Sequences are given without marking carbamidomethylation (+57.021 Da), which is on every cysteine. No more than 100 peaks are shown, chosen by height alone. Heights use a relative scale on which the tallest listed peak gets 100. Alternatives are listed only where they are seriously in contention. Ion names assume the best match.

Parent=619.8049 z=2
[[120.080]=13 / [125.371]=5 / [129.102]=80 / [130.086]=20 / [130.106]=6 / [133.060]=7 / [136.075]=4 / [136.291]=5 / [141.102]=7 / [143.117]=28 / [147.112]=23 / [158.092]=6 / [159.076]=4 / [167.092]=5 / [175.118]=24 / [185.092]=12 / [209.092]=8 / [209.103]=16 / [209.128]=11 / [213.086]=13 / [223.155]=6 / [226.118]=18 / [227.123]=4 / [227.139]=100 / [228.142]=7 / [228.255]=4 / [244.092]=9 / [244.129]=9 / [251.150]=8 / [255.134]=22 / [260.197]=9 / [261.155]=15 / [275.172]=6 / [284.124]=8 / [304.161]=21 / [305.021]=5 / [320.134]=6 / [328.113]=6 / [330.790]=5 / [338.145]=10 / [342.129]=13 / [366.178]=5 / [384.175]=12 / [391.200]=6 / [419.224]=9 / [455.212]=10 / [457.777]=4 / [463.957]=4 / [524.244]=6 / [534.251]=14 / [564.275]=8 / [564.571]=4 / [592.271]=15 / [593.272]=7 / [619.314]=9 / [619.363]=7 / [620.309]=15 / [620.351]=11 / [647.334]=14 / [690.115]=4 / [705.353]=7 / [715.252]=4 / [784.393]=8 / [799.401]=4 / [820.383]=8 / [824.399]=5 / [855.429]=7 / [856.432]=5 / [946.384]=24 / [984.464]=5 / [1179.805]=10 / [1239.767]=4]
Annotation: 147.112 is y1 | 261.155 is y2 | 419.224 is y4 | 534.251 is y5 | 647.334 is y6 | 784.393 is y7 | 855.429 is y8 | 984.464 is y9 | 255.134 is b2 | 384.175 is b3 | 455.212 is b4 | 592.271 is b5 | 705.353 is b6 | 820.383 is b7 | 129.102 is y1-18 | 130.086 is y1-17 | 244.129 is y2-17 | 227.139 is a2 | 564.275 is a5 | 320.134 is int EAH-18 | 338.145 is int EAH | 366.178 is int HID | 130.106 is y1-18 13C | 228.142 is a2 13C | 593.272 is b5 13C | 856.432 is y8 13C
Interpretation: (+26.02)-DLEAHIDSANK (prob. 0.90)
Modifications: an acetaldehyde adduct on the N-terminus; Monoisotopic mass: 1237.5939 Da; Matched intensity: 51%; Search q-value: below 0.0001; From protein: Myosin-9 (MYH9, P35579); Precursor neutral mass: 1237.595 Da

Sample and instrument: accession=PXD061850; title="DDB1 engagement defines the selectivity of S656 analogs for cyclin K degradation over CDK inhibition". Species sampled: Homo sapiens. Sample details: strain: OCI-AML5; material: cells. Peptides were produced with trypsin as the protease. Setup: Q Exactive HF, HCD.